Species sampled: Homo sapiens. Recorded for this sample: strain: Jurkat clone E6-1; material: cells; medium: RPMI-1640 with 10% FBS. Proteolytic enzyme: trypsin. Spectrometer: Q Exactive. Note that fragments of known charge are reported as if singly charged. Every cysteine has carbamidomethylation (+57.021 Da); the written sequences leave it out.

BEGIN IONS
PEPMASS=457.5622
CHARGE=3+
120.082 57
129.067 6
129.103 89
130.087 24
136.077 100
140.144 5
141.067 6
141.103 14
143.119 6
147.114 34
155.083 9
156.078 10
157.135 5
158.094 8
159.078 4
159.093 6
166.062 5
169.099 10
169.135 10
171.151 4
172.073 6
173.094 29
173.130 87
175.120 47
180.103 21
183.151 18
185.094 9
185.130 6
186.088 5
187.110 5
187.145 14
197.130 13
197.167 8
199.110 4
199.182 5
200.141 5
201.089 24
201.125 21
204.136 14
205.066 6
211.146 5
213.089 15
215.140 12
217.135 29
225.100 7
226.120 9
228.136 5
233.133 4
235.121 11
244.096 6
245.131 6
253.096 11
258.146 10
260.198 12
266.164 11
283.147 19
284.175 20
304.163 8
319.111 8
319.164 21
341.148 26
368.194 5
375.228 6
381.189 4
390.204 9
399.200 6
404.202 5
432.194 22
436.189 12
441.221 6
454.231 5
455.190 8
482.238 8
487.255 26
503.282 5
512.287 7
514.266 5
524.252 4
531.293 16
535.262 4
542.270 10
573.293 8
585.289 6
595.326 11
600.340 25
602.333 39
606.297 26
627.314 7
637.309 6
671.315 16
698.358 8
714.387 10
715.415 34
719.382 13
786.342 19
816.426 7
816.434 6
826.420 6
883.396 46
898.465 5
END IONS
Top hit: IM[Oxidation]GNLGAADIDHK
Est. probability: 0.90
Could also be: none in contention
Modifications: oxidation on M2
Chemical formula: C57H95N17O20S
Bonds covered: 8 of 12
Protein match: Splicing factor 3B subunit 1 (SF3B1, O75533)
Protein positions: 875-887
Protein's organism: Homo sapiens
Stretches of unproven order: I1-N4, G6-A7
Peaks accounted for: y1-H2O 129.103, y1-NH3 130.087, y1 147.114, b2-CH4SO 197.130, a2 233.133, y2-H2O 266.164, y2 284.175, b4-CH4SO 368.194, y3-H2O 381.189, y3 399.200, a4 404.202, b4 432.194, y4 512.287, y5 627.314, y6 698.358, y8 826.420